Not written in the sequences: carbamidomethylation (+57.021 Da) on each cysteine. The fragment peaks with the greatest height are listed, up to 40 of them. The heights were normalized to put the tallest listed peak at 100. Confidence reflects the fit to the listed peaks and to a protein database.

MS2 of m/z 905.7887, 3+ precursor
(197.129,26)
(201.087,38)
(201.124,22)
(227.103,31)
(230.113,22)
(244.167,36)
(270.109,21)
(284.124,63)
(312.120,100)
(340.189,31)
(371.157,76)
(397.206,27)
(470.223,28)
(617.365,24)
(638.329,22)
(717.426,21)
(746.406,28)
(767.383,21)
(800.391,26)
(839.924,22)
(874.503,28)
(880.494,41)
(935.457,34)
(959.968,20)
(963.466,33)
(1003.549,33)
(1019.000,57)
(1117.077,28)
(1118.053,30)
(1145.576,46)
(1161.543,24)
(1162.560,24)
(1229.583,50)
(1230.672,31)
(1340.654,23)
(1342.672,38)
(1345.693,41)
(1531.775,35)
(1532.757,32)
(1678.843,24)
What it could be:
1. LPEIPGEYSTTVSGSGCVYLQTSLR selected as M+1	low, 60%
Precursor neutral mass: 2714.344 Da (M+1 peak)
Annotation:
- 340.189: b(3)
- 717.426: y(6)
- 880.494: y(7)
- 1340.654: y(12)

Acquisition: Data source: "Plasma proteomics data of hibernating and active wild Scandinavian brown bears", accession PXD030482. The origin of the sample is Ursus arctos arctos. Plasma proteomics of wild subadult Scandinavian brown bears sampled during hibernation (winter) and in the active state (summer). Paired winter and summer samples from the same bears allow identification of proteins linked to hibernation physiology. The sample: material: blood plasma (EDTA); extract: 50K MWCO filter permeate. Peptides were generated by digestion with trypsin. Acquisition: HCD on Q Exactive HF.